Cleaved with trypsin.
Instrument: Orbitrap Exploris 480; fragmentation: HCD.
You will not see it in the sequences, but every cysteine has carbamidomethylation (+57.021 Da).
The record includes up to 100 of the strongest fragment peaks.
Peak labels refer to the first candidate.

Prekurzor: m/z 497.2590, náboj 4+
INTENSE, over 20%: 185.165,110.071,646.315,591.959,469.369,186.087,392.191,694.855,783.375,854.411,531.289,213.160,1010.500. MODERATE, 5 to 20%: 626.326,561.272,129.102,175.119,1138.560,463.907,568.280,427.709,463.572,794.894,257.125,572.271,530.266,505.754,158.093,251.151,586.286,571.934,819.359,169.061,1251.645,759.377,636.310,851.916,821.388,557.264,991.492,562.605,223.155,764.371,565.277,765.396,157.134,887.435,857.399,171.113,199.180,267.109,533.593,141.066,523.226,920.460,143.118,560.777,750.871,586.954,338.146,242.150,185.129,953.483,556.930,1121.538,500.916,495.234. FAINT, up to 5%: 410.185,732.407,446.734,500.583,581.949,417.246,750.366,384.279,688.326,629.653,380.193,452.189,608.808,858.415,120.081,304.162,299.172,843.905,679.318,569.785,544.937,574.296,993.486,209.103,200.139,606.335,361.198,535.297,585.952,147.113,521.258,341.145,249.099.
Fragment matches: 175.119 = y(1), 304.162 = y(2), 417.246 = y(3), 531.289 = y(4), 646.315 = y(5), 783.375 = y(6), 392.191 = y(6)^2+, 854.411 = y(7), 427.709 = y(7)^2+, 953.483 = y(8), 1010.500 = y(9), 505.754 = y(9)^2+, 1138.560 = y(10), 569.785 = y(10)^2+, 380.193 = y(10)^3+, 1251.645 = y(11), 626.326 = y(11)^2+, 694.855 = y(12)^2+, 463.572 = y(12)^3+, 759.377 = y(13)^2+, 794.894 = y(14)^2+, 530.266 = y(14)^3+, 851.916 = y(15)^2+, 568.280 = y(15)^3+, 887.435 = y(16)^2+, 591.959 = y(16)^3+, 629.653 = y(17)^3+, 213.160 = b(2), 158.093 = y(1)-17, 1121.538 = y(10)-17, 560.777 = y(10)-18^2+, 561.272 = y(10)-17^2+, 750.366 = y(13)-18^2+, 185.165 = a(2), 143.118 = VA-28 internal, 157.134 = IA-28 internal, 171.113 = VA internal, 185.129 = IA internal, 186.087 = AN internal, 209.103 = AH internal, 223.155 = HL-28 internal, 242.150 = LQ internal, 249.099 = EH-18 internal, 251.151 = HL internal, 257.125 = ANA internal, 267.109 = EH internal, 299.172 = IAN internal, 338.146 = AEH internal, 452.189 = NAEH internal, 110.071 = imm H, 463.907 = y(12)^3+ iso1, 750.871 = y(13)-18^2+ iso1
Proposed peptide: VIANAEHLQGVAHDNLER (high, 99%)
Mods: none; Chemical formula: C84H136N28O28; Precursor error: -0.5 ppm; Explained intensity: 72%; Bond coverage: 17 of 17; Precursor neutral mass: 1985.007 Da